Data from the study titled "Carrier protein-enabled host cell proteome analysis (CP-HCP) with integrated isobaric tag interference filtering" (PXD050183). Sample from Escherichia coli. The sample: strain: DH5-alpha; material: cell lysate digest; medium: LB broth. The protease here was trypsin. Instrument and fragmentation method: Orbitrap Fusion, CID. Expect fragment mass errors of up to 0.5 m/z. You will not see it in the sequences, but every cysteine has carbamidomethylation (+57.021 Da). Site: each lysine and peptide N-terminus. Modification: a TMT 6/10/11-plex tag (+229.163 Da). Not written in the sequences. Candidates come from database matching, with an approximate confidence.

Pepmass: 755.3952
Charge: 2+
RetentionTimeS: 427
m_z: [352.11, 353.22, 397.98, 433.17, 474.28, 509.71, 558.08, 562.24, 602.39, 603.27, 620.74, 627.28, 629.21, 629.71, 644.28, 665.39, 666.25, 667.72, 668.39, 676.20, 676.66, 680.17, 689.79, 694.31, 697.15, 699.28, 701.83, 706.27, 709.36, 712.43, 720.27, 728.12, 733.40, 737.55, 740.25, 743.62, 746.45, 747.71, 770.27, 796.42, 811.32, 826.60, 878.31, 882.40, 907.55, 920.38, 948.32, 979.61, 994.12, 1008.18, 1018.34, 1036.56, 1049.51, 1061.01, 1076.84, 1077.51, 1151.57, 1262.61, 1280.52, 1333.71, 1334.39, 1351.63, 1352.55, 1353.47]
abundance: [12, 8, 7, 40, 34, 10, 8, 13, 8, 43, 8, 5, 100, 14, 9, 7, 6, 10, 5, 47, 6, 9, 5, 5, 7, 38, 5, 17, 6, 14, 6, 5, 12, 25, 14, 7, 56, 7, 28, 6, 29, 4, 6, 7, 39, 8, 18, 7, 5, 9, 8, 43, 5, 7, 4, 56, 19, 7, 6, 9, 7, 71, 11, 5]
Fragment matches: 1077.51 is b7, 746.45 is precursor-H2O 2+, 603.27 is b3, 1036.56 is y7, 433.17 is y2, 907.55 is y6, 699.28 is y4, 474.28 is b2, 811.32 is b5, 770.27 is y5, 1151.57 is y8, 948.32 is b6, 740.25 is b4, 562.24 is y3, 509.71 is y7-H2O 2+, 920.38 is a6, 1018.34 is y7-H2O, 1049.51 is a7
ID: EDEHAHEGK
Match confidence: 99%
PTMs: only the fixed ones
Formula: C58[13C]8H102N16[15N]2O22
Share of listed intensity explained: 47%
Bond coverage: 7 of 8
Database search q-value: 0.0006
Order taken from the database: G8-K9